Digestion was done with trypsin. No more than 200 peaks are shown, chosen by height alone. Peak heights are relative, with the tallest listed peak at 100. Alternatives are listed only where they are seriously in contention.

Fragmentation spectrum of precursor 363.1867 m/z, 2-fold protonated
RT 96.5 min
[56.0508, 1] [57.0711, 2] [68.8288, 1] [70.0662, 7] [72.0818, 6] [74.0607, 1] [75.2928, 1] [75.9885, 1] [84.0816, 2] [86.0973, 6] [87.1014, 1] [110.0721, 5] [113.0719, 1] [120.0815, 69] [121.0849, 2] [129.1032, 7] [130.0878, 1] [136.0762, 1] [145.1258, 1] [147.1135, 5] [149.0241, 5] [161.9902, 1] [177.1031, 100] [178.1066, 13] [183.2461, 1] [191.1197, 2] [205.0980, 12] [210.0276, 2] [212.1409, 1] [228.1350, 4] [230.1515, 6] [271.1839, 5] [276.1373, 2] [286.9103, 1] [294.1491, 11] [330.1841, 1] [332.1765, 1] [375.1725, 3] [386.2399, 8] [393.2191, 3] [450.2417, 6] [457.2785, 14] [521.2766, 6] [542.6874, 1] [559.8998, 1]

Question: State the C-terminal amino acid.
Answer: The residue is lysine (K).

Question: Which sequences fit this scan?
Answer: GFAGVM[+15.9949]K
Confidence: 99%

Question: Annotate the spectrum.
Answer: 147.1135 y1, 294.1491 y2, 393.2191 y3, 450.2417 y4, 521.2766 y5, 205.0980 b2, 276.1373 b3, 129.1032 y1-H2O, 130.0878 y1-NH3, 230.1515 y2-CH4SO, 386.2399 y4-CH4SO, 457.2785 y5-CH4SO, 177.1031 a2, 228.1350 int AGV, 375.1725 int AGVM[+15.9949], 72.0818 immonium V, 84.0816 immonium K-NH3, 120.0815 immonium F, 121.0849 immonium F 13C, 178.1066 a2 13C

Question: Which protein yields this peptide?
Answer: Large ribosomal subunit protein uL3 (rplC, P56031, Helicobacter pylori), residues 104 to 110.